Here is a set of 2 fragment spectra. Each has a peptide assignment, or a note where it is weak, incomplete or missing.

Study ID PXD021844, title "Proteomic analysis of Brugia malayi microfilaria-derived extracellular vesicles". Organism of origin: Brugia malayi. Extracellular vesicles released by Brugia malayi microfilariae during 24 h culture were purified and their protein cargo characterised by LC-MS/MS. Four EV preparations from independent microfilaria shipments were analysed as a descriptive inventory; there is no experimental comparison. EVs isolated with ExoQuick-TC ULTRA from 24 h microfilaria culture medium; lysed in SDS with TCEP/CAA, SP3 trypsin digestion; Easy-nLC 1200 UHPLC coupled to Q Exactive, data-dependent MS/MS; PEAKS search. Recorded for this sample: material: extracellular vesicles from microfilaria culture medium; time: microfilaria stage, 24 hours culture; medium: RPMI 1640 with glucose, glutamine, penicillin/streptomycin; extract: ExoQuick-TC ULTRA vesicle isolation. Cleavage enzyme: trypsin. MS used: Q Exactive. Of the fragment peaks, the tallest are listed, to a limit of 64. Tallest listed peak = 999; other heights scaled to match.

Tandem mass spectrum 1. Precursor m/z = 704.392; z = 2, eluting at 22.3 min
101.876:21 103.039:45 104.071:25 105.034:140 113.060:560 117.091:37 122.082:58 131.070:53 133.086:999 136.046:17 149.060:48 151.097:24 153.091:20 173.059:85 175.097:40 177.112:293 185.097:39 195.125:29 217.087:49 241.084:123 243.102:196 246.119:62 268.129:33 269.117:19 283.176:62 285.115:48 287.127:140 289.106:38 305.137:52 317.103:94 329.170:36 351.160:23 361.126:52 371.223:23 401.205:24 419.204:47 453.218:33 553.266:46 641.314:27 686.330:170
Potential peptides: unknown
Observed mass: 1406.769 Da

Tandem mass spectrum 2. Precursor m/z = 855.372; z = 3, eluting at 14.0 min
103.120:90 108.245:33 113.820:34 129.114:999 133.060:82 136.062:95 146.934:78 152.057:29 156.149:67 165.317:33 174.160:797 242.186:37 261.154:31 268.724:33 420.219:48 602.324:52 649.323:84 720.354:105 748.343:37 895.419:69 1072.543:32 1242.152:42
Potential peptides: no confident match
Observed mass: 2563.094 Da